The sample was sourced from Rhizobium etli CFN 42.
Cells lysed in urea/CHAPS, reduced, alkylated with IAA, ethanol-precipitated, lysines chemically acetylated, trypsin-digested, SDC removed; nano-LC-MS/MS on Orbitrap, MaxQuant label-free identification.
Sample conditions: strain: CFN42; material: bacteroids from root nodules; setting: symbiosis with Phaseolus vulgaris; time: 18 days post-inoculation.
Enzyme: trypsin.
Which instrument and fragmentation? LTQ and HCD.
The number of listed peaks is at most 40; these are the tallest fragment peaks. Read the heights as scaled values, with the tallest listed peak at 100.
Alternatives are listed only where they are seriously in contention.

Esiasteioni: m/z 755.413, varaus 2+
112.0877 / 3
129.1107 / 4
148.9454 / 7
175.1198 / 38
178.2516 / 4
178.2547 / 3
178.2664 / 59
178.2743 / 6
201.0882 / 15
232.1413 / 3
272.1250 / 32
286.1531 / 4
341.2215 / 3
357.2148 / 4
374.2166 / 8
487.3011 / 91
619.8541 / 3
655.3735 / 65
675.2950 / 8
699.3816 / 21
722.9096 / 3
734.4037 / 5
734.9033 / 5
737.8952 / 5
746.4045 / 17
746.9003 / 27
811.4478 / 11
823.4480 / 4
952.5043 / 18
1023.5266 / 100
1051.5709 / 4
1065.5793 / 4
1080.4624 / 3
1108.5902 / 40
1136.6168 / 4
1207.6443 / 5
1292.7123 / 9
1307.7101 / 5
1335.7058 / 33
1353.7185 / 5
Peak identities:
175.1198 → y1
374.2166 → y3
487.3011 → y4
699.3816 → y6
619.8541 → y11++
655.3735 → y12++
201.0882 → b2
272.1250 → b3
811.4478 → b8
1023.5266 → b10
1136.6168 → b11
1207.6443 → b12
1335.7058 → b13
286.1531 → y2-NH3
952.5043 → y8-NH3
1051.5709 → y9-NH3
1108.5902 → y10-NH3
1292.7123 → y12-NH3
1307.7101 → a13
746.4045 → precursor-H2O++
746.9003 → precursor-NH3++
341.2215 → int. AIGV
112.0877 → R-NH3 immonium
Putative peptide: AEAIGVNRPDIAQR
Assignment confidence: very high, 99%
Molecular formula: C63H108N22O21; Calculated mass: 1508.8059 Da; Explained intensity: 81%; Backbone bonds with an ion: 7 of 13; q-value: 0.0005; Order not shown by the fragments: A1-E2, I4-R8, P9-D10